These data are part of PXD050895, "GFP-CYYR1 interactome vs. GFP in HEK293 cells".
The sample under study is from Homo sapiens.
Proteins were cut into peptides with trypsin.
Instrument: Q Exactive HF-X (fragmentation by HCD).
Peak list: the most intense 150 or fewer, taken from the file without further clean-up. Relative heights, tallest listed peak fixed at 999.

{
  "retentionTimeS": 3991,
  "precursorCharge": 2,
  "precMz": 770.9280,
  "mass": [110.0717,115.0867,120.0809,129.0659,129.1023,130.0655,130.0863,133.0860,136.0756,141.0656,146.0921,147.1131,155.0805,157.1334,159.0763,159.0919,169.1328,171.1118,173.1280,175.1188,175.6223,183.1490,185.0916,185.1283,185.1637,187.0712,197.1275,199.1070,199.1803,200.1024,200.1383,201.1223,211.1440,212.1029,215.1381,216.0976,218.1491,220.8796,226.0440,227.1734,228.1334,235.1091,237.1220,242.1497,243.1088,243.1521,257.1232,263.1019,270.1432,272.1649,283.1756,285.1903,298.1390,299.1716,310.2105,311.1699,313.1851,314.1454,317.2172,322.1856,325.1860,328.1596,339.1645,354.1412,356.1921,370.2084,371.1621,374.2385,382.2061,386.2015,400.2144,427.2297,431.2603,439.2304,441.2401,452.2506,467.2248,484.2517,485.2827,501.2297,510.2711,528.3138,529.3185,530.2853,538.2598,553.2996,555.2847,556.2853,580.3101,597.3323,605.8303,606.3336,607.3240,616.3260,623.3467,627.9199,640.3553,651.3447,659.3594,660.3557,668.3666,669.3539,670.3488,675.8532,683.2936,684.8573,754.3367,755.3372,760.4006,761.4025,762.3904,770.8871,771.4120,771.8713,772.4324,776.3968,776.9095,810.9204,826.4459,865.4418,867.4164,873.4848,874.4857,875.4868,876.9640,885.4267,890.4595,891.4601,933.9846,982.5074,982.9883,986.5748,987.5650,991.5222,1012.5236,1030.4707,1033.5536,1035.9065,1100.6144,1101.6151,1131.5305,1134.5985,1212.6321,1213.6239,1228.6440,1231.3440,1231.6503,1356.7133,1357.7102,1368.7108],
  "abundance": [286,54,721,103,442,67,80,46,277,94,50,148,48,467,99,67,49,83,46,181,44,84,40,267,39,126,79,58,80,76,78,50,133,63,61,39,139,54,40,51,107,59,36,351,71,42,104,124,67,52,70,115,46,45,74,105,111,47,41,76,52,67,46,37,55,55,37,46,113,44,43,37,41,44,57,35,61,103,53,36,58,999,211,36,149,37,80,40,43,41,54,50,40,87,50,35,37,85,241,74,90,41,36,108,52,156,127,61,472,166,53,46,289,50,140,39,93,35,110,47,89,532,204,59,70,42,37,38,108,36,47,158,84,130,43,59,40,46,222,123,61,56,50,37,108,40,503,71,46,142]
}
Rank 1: AIGAQNLLTMPGGVAK, secure, 99%
Mods: none; Chemical formula: C67H117N19O20S; Monoisotopic mass: 1539.8443 Da; Bond coverage: 14 of 15; Source protein: SH3 domain-binding protein 2 (SH3BP2, P78314); Residues: 14-29; Taxon: Homo sapiens; Observed mass: 1539.841 Da
Annotated peaks:
* 129.1023 = y1-H2O
* 130.0863 = y1-NH3
* 147.1131 = y1
* 157.1334 = a2
* 185.1283 = b2
* 200.1383 = y2-H2O
* 201.1223 = y2-NH3
* 212.1029 = internal PGG
* 218.1491 = y2
* 228.1334 = internal GVA
* 242.1497 = b3
* 243.1521 = b3 13C
* 257.1232 = internal GAQ
* 285.1903 = a4
* 311.1699 = internal PGGV
* 313.1851 = b4
* 314.1454 = internal AQN
* 317.2172 = y3
* 356.1921 = internal QNL
* 370.2084 = internal IGAQ
* 374.2385 = y4
* 382.2061 = internal PGGVA
* 427.2297 = internal AQNL
* 431.2603 = y5
* 441.2401 = b5
* 485.2827 = y10-NH3^2
* 528.3138 = y6
* 529.3185 = y6 13C
* 538.2598 = b6-NH3
* 555.2847 = b6
* 556.2853 = b6 13C
* 605.8303 = y12-H2O^2
* 606.3336 = y12-H2O^2 13C
* 651.3447 = b7-NH3
* 659.3594 = y7
* 668.3666 = b7
* 670.3488 = y14-NH3^2
* 760.4006 = y8
* 761.4025 = y8 13C
* 873.4848 = y9
* 874.4857 = y9 13C
* 875.4868 = y9 13C2
* 986.5748 = y10
* 1100.6144 = y11
* 1101.6151 = y11 13C
* 1356.7133 = y14
* 1357.7102 = y14 13C